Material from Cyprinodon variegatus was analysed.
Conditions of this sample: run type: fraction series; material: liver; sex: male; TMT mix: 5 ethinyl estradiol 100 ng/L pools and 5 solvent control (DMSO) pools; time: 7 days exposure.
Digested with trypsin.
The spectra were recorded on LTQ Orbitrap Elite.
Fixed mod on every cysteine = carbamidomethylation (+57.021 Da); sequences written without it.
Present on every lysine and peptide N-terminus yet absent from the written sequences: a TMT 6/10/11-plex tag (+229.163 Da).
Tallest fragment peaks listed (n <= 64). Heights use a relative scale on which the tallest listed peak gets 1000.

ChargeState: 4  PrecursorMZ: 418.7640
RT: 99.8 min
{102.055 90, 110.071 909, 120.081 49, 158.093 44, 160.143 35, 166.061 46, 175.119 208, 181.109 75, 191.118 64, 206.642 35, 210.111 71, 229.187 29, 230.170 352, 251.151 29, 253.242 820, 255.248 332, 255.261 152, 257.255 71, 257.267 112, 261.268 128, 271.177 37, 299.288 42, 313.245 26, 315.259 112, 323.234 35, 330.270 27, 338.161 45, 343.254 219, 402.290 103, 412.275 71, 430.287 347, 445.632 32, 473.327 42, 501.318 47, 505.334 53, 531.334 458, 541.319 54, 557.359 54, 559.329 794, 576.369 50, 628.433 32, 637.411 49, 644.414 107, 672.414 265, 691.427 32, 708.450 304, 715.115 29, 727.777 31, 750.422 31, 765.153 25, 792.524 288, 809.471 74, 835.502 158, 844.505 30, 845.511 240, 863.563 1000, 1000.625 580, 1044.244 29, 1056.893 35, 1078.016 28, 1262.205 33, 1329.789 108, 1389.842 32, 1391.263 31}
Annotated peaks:
m/z 175.119: y1 +R
m/z 323.234: y3++ +KL
m/z 792.524: y4 +F
m/z 863.563: y5 +A
m/z 1000.625: y6 +H
m/z 557.359: y7++ +L
m/z 1329.789: y9 +SE
m/z 343.254: b1 +L
m/z 430.287: b2 +S
m/z 559.329: b3 +E
m/z 672.414: b4 +L
m/z 809.471: b5 +H
m/z 158.093: y1-NH3
m/z 271.177: y2-NH3
m/z 628.433: y3-NH3
m/z 412.275: b2-H2O
m/z 541.319: b3-H2O
m/z 315.259: a1
m/z 402.290: a2
m/z 531.334: a3
m/z 644.414: a4
m/z 251.151: LH internal
m/z 505.334: FK internal
m/z 576.369: AFK internal
m/z 102.055: immonium E
m/z 110.071: immonium H
m/z 120.081: immonium F
m/z 230.170: whole tag
Plausible peptides:
#1 LSELHAFKLR, probability 0.99
Modifications: only the fixed ones
Error: +1.9 ppm
Cleavages seen: 8 of 9
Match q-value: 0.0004
Neutral mass: 1671.027 Da